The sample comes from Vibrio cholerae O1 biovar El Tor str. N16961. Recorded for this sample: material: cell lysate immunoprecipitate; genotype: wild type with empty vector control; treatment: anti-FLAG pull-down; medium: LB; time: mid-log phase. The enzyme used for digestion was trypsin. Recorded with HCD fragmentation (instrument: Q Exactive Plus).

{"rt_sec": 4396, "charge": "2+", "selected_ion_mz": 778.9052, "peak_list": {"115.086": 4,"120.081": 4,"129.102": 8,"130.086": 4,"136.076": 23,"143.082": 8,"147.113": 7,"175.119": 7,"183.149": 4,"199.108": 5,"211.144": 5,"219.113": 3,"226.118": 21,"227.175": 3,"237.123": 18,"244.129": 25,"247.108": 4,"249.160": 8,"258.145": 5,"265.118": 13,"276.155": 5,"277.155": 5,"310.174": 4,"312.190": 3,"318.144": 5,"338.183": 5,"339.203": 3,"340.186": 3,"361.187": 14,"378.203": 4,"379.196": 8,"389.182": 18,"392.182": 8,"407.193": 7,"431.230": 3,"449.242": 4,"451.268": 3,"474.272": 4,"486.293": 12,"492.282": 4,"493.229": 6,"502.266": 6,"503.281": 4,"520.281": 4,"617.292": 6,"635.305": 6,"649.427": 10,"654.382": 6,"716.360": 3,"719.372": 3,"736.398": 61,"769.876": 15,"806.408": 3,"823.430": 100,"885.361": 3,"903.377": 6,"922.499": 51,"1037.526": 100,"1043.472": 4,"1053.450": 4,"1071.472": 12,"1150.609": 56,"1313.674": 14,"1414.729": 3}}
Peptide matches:
1) AATYLDVSPSTIYR (confidence 99%)
Formula: C70H109N17O23
Intensity explained: 79%
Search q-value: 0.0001
Protein: Regulatory protein LuxO (luxO, Q9KT84)
Residues: 426-439
Organism: Vibrio cholerae
Observed mass: 1555.796 Da
Fragment assignments:
y7	823.430
y9	1037.526
y6	736.398
y10	1150.609
y8	922.499
b3	244.129
immonium Y	136.076
b3-H2O	226.118
internal-TY-CO	237.123
b4-H2O	389.182
y11	1313.674
internal-TY	265.118
internal-YLD	392.182
b2	143.082
a4	379.196
internal-YL-CO	249.160
y1	175.119
b4	407.193
internal-TYLD	493.229
b5-H2O	502.266
b6-H2O	617.292
b6	635.305
internal-YL	277.155
y2	338.183
a5	492.282
internal-TYL	378.203
internal-ATYL	449.242
b5	520.281
a2	115.086
internal-TY-H2O	247.108
b7-H2O	716.360
y6-NH3	719.372
y7-NH3	806.408
y12	1414.729
y3	451.268